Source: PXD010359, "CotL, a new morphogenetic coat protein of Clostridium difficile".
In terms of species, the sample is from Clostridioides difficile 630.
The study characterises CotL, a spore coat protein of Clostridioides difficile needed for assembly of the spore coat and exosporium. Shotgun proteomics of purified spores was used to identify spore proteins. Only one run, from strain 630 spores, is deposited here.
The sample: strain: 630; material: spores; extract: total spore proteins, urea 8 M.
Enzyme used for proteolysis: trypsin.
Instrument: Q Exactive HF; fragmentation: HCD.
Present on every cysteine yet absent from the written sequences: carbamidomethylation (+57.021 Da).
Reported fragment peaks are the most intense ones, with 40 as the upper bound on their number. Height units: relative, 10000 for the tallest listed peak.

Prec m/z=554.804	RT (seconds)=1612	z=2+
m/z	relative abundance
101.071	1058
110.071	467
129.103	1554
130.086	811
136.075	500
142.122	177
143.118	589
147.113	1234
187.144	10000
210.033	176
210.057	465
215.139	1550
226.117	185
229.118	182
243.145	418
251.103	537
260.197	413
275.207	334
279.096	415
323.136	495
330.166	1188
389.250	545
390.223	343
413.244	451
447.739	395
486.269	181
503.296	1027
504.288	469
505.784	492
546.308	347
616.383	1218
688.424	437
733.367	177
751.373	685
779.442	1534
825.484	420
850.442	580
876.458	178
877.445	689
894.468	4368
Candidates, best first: {"TLDYLNNKK": "99%"}
Backbone bonds with an ion: 8 of 8
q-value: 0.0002
Taxon: Clostridioides difficile
Neutral mass: 1107.593 Da
Order not fixed by the main ion series: none
Annotation: y1-H2O (129.103), y1-NH3 (130.086), Imm-Y (136.075), y1 (147.113), a2 (187.144), b2 (215.139), LD internal (229.118), NK internal (243.145), DY-CO internal (251.103), y2 (275.207), DY internal (279.096), b3 (330.166), y3 (389.250), y6++ (390.223), y7++ (447.739), y4-NH3 (486.269), y4 (503.296), y8++ (504.288), y5 (616.383), y6 (779.442), y7-H2O (876.458), y7-NH3 (877.445), y7 (894.468)
Likely co-fragmented peptide: VGQHTVEVLK, charge 2, m/z 555.32; its peaks: y2 (260.197), y6 (688.424), b7 (751.373), y7 (825.484), b8 (850.442)